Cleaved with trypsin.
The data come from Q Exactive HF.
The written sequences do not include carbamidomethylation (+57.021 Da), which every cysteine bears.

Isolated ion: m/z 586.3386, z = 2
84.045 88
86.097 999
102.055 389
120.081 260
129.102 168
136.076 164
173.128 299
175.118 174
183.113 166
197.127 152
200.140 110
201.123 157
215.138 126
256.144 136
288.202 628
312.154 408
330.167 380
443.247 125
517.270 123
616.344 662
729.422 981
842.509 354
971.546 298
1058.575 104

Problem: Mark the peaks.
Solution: y1 = 175.118, y2 = 288.202, y4 = 517.270, y5 = 616.344, y6 = 729.422, y7 = 842.509, y8 = 971.546, y9 = 1058.575, b2 = 201.123, b3 = 330.167, b4 = 443.247, b2-H2O = 183.113, b3-H2O = 312.154, a2 = 173.128, imm E-H2O = 84.045, imm L/I = 86.097, imm E = 102.055

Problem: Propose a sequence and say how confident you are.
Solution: LSEIIVNDLR
Estimated confidence: 0.99